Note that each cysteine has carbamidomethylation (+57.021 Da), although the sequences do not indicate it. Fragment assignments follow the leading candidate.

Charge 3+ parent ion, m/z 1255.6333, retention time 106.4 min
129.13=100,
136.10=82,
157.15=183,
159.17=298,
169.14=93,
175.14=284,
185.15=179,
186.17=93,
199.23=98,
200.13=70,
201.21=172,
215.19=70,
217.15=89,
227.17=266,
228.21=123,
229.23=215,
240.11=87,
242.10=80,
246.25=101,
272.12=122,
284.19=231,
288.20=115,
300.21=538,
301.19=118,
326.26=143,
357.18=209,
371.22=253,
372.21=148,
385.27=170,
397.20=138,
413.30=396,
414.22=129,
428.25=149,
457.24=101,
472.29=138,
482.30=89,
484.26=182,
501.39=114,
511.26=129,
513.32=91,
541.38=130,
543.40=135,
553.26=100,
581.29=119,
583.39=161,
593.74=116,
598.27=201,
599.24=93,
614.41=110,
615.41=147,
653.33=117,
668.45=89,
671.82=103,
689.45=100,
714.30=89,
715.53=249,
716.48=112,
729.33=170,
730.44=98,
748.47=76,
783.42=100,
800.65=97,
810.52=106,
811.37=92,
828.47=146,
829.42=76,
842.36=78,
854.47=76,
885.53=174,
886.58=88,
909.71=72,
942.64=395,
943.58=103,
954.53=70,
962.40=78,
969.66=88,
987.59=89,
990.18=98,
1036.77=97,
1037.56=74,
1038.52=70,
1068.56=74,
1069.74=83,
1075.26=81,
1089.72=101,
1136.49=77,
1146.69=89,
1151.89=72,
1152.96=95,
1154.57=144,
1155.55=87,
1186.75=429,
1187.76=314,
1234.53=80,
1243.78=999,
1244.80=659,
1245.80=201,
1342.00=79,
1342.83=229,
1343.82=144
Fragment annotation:
ion	m/z
y1	175.14
y2	288.20
y3++	201.21
y4	472.29
y5	543.40
y6	614.41
y7	715.53
y8	828.47
y9	885.53
y10	942.64
y11	1089.72
y12	1186.75
y13	1243.78
y14	1342.83
y19++	987.59
y22++	1136.49
y28+++	962.40
b2	185.15
b3	300.21
b4	413.30
b5	541.38
b22++	1146.69
y8-H2O	810.52
b8-H2O	748.47
a4	385.27
a5	513.32
a2 or y1-H2O	157.15
imm W	159.17
b4 M+1	414.22
y7 M+1	716.48
y8 M+1	829.42
y9 M+1	886.58
y10 M+1	943.58
y12 M+1	1187.76
y13 M+1	1244.80
y14 M+1	1343.82
Candidate: AIDLQPAGDGHFQGSTVPEWANMVGPFGGITAAALIR
Confidence: 0.99
Chemical formula: C169H258N46O50S; Matched intensity: 51%; Bonds covered: 22 of 36; Species: Mycolicibacterium smegmatis; Observed mass: 3763.878 Da; Residues whose order the peaks leave open: A1-I2, P6-D9, G10-S15, T16-P18, E19-N22

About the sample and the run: Sample origin: Mycolicibacterium smegmatis. Experimental condition: material: whole cells; medium: Middlebrook 7H9; time: mid-exponential phase (OD600 0.8); genotype: wild type. The protease used was trypsin. Acquisition was done on Orbitrap Fusion. Low-resolution MS/MS; allow 0.5 m/z on fragment masses.